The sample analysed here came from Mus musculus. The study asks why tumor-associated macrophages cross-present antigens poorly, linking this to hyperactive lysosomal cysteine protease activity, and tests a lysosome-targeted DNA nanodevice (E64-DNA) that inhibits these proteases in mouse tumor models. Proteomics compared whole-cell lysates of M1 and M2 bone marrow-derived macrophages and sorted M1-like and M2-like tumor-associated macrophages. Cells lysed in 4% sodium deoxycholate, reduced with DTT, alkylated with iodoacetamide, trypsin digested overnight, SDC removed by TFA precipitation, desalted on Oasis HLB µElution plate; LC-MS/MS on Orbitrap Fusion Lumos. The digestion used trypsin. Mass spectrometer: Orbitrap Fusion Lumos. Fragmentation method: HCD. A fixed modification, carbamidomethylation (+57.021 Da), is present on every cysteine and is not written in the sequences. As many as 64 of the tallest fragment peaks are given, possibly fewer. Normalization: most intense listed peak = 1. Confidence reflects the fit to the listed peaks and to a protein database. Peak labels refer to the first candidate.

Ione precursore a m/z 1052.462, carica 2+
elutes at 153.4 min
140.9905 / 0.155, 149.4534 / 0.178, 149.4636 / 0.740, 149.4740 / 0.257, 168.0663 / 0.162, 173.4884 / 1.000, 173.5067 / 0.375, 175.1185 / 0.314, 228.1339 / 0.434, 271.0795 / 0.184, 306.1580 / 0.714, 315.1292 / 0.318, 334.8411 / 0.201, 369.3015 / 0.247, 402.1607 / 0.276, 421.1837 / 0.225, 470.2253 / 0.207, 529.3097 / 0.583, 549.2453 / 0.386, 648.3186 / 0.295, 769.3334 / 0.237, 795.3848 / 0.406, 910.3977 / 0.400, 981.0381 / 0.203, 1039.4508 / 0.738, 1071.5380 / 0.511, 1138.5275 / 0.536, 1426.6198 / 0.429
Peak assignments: 175.1185 -> y1 +R | 306.1580 -> y2 +M | 421.1837 -> y3 +D | 549.2453 -> y4 +Q | 648.3186 -> y5 +V | 795.3848 -> y6 +F | 910.3977 -> y7 +D | 1039.4508 -> y8 +E | 1138.5275 -> y9 +V | 1426.6198 -> y11 +CQ | 228.1339 -> int. QV | 315.1292 -> int. DQA | 402.1607 -> int. SDQA
Proposed peptide: LSDQAYCQVEDFVQDMR
Assignment confidence: confident
PTMs: only the fixed ones | Molecular formula: C88H134N24O32S2 | Theoretical neutral mass: 2102.9037 Da | Backbone bonds with an ion: 10 of 16 | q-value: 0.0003 | Protein's organism: Mus musculus | Measured neutral mass: 2102.909 Da | Residues the ladder does not order: L1-Y6, C7-Q8